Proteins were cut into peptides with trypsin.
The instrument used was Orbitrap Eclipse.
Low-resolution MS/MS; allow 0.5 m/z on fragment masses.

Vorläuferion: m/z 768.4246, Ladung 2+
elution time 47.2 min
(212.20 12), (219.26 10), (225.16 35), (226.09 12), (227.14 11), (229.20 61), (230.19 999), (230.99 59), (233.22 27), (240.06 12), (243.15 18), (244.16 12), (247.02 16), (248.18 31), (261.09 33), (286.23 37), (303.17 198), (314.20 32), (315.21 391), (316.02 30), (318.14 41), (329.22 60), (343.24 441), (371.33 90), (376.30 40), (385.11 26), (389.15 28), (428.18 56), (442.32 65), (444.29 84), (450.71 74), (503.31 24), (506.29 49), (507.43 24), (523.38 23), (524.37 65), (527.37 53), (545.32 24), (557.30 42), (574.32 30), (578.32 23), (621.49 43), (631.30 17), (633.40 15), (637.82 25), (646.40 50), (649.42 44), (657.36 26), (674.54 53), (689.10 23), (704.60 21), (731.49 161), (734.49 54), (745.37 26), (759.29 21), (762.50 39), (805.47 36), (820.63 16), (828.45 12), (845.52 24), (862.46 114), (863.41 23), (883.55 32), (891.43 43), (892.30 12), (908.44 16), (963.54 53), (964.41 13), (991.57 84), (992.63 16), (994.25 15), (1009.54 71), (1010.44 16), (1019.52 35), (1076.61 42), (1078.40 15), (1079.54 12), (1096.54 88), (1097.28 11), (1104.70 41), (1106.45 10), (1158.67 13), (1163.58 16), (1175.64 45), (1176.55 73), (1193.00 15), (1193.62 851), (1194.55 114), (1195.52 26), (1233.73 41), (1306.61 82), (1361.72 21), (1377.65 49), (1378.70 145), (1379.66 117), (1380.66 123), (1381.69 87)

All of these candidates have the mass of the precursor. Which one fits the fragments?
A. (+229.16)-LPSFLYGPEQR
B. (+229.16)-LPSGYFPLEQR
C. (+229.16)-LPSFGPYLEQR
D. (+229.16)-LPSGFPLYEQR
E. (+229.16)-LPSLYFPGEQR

C; (+229.16)-LPSFGPYLEQR.

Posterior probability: 0.99
Peak identities:
- 303.17: y(2)
- 545.32: y(4)
- 805.47: y(6)
- 862.46: y(7)
- 1009.54: y(8)
- 1096.54: y(9)
- 1193.62: y(10)
- 343.24: b(1)
- 527.37: b(3)
- 674.54: b(4)
- 731.49: b(5)
- 828.45: b(6)
- 991.57: b(7)
- 1104.70: b(8)
- 1233.73: b(9)
- 1361.72: b(10)
- 286.23: y(2)-NH3
- 845.52: y(7)-NH3
- 1175.64: y(10)-H2O
- 1176.55: y(10)-NH3
- 315.21: a(1)
- 646.40: a(4)
- 963.54: a(7)
- 1076.61: a(8)
- 863.41: y(7) 13C
- 992.63: b(7) 13C
- 1010.44: y(8) 13C
- 1194.55: y(10) 13C